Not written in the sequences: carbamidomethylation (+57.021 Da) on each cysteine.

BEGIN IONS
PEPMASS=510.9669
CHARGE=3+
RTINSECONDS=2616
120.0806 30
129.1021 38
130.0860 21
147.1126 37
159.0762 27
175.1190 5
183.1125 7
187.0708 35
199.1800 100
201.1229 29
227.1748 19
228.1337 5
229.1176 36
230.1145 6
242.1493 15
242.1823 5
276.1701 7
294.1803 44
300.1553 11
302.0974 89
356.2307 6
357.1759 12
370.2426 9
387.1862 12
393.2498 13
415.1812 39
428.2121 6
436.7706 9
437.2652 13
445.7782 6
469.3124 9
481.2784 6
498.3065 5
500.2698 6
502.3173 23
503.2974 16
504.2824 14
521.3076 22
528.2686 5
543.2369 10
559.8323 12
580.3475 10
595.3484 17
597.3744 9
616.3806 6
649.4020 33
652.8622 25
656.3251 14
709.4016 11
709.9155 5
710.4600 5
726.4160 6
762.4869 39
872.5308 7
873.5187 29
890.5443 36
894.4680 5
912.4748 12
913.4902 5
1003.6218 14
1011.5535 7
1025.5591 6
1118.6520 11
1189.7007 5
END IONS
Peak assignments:
ion	m/z
immonium F	120.0806
y(1)-H2O	129.1021
y(1)-NH3	130.0860
y(1)	147.1126
internal DA-CO	159.0762
internal DA	187.0708
a(2)	199.1800
internal LD-CO	201.1229
b(2)	227.1748
internal QV	228.1337
internal LD	229.1176
internal IQ	242.1493
y(2)-H2O	276.1701
y(2)	294.1803
internal LDA	300.1553
internal DAD	302.0974
internal KQV	356.2307
internal DIQ	357.1759
internal QLK	370.2426
y(3)	393.2498
internal LDAD	415.1812
internal ADIQ	428.2121
y(7)-NH3^2	437.2652
y(7)^2	445.7782
internal LKQV	469.3124
internal QLKQ	498.3065
a(5)	500.2698
y(8)^2	502.3173
y(4)-H2O	503.2974
y(4)-NH3	504.2824
y(4)	521.3076
b(5)	528.2686
y(9)^2	559.8323
y(10)^2	595.3484
y(5)	649.4020
y(11)^2	652.8622
y(12)^2	709.4016
y(6)	762.4869
y(7)-NH3	873.5187
y(7)	890.5443
y(8)	1003.6218
y(9)	1118.6520
y(10)	1189.7007
ID: ILDADIQLKQVFK
How sure: 99%
Could also be: none
Mods: none
Monoisotopic mass: 1529.8817 Da
Explained intensity: 86%
Bonds covered: 12 of 12
Precursor neutral mass: 1529.879 Da
Order taken from the database: none

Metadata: Experimental condition: run type: standard. Dissociation method: HCD. The sample consists of synthetic peptides.